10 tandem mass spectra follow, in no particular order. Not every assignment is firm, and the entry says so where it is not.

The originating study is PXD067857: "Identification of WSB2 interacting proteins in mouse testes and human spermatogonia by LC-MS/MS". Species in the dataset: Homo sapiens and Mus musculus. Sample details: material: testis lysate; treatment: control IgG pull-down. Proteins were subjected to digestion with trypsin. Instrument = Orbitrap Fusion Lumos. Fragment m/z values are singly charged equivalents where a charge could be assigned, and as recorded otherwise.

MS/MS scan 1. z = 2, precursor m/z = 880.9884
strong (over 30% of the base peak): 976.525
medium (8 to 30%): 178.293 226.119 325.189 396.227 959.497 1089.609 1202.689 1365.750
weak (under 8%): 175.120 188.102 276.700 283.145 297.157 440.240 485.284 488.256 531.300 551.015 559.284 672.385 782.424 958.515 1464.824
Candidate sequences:
* APQVYILPPPAEQLS(-18.01)R: 75%
* APQVYILPPPAE(-18.01)QLSR: 10%
* another sequence or form: 15%
The fragments leave the site open.
Assignments for the leading candidate:
976.525,y9
1089.609,y10
1365.750,y12
226.119,int(PQ)
325.189,int(PQV)
1202.689,y11
396.227,b4
959.497,y9-NH3
297.157,b3
1464.824,y13
782.424,y7
559.284,b5
958.515,y9-H2O
175.120,y1
485.284,y4
440.240,y8++

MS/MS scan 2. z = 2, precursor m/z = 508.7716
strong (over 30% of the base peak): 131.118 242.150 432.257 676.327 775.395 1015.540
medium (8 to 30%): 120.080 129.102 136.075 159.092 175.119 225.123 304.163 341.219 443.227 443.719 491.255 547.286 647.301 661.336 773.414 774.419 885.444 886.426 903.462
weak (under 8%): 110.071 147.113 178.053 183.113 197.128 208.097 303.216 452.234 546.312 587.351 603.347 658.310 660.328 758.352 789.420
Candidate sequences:
* LQVEDERK: 99%
Assignments:
775.395,y6
242.150,b2
432.257,y3
676.327,y5
443.227,y7-H2O++
443.719,y7-NH3++
225.123,b2-NH3
129.102,y1-H2O
547.286,y4
886.426,y7-NH3
903.462,y7
885.444,y7-H2O
341.219,b3
658.310,y5-H2O
147.113,y1
452.234,y7++
303.216,y2

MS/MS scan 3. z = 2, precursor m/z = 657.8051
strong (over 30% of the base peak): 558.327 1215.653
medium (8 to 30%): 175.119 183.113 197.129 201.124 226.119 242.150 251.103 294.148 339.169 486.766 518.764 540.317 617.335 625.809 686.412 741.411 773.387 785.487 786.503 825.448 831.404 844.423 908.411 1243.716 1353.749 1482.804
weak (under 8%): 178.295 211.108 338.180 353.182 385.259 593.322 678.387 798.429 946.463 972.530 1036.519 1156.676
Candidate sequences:
* DYKADEWLM(+15.99)K: 65%
* another sequence or form: 35%
Assignments:
908.411,y7
844.423,y7-CH4SO
251.103,a2
625.809,prec-CH4SO++
294.148,y2
518.764,y8++
773.387,y6-CH4SO
486.766,y8-CH4SO++
1036.519,y8
593.322,y4

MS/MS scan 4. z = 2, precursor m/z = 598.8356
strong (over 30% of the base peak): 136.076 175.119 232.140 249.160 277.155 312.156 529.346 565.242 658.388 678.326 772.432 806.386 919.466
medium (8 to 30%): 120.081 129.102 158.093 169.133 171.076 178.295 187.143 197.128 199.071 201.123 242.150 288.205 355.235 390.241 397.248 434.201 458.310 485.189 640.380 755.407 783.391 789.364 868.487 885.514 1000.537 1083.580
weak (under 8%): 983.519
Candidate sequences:
* (+26.02)-LGDLNEAGILR: 70%
* another sequence or form: 30%
Assignments:
312.156,b3
772.432,y7
529.346,y5
175.119,y1
658.388,y6
885.514,y8
1000.537,y9
458.310,y4
242.150,int(AGI)
197.128,b2
169.133,a2
288.205,y2
640.380,y6-H2O
355.235,int(AGIL)
868.487,y8-NH3
158.093,y1-NH3
755.407,y7-NH3
983.519,y9-NH3

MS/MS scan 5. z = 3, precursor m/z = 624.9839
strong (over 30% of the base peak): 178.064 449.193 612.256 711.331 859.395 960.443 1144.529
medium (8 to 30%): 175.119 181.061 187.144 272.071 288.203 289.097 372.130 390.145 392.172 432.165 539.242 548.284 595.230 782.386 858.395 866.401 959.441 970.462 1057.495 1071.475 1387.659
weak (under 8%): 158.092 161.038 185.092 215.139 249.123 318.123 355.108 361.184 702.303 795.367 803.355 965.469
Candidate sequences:
* ATLTVDKSSSTAYMELR: 85%
* another sequence or form: 15%
Assignments:
1144.529,y10
175.119,y1
782.386,y6
548.284,y4
1057.495,y9
866.401,y7-NH3
970.462,y8
1387.659,y12
288.203,y2
158.092,y1-NH3

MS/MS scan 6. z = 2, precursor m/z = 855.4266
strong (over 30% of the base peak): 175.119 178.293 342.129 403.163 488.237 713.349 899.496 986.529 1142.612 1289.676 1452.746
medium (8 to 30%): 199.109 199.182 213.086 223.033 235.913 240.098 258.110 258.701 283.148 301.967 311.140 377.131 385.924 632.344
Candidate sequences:
* EQYFK(+27.99)SPAVTLNER: 90%
Assignments:
986.529,y9
899.496,y8
1142.612,y10
1289.676,y11
1452.746,y12
175.119,y1
403.163,b3-H2O
240.098,b2-H2O
258.110,b2
632.344,y5
311.140,int(YF)

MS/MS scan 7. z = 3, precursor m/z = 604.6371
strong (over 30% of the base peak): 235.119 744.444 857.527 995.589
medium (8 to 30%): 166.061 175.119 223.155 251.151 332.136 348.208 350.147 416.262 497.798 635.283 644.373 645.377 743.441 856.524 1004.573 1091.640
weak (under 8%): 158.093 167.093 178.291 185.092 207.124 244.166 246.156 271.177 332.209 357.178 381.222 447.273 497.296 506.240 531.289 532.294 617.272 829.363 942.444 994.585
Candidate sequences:
* KQELEEILH(+57.02)EMEAR: 40%
* another sequence or form: 60%
Assignments:
175.119,y1
635.283,y5
246.156,y2
942.444,y7
829.363,y6
506.240,y4
617.272,y5-H2O
185.092,b3-NH3++
158.093,y1-NH3

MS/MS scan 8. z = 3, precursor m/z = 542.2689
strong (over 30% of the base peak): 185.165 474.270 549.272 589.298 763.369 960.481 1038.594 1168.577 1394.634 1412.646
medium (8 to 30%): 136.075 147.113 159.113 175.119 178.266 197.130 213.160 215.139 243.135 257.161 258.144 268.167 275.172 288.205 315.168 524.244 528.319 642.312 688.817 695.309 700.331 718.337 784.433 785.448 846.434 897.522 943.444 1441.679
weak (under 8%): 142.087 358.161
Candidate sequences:
* VLEDAHNKEN(+0.98)GELR: 99%
Assignments:
1412.646,y12
185.165,a2
1394.634,y12-H2O
960.481,y8
763.369,y13++
474.270,y4
1168.577,y10
589.298,y5
549.272,y9++
288.205,y2
846.434,y7
642.312,y11++
718.337,y6
175.119,y1
213.160,b2
258.144,int(KE)
215.139,int(LE-CO)
700.331,y6-H2O
943.444,y8-NH3
243.135,int(LE)
358.161,int(LED)

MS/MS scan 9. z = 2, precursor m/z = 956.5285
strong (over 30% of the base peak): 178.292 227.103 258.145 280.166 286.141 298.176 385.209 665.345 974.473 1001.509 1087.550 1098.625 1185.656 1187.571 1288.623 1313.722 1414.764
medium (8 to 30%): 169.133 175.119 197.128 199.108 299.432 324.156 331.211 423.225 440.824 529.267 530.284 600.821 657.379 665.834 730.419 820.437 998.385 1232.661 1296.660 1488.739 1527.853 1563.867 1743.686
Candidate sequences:
* GDIVLTQSPASLAVSLGQR: 90%
Assignments:
258.145,a3
1098.625,y11
286.141,b3
1185.656,y12
385.209,b4
1313.722,y13
1414.764,y14
1527.853,y15
730.419,y7
175.119,y1

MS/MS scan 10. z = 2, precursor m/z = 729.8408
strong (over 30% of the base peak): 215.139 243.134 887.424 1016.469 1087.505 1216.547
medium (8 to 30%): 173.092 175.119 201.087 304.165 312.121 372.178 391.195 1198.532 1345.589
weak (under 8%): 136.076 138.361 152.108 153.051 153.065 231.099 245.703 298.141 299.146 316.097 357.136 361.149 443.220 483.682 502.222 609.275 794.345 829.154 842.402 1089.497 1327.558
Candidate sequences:
* LEEAEKAADE(-18.01)SER: 65%
* LEEAEKAAD(-18.01)ESER: 15%
* another sequence or form: 20%
The fragments leave the site open.
Assignments for the leading candidate:
1216.547,y11
887.424,y8
1087.505,y10
1016.469,y9
243.134,b2
215.139,a2
391.195,y3
1198.532,y11-H2O
175.119,y1
372.178,b3
1345.589,y12
173.092,int(EA-CO)
304.165,y2
201.087,int(EA)
502.222,y4
443.220,b4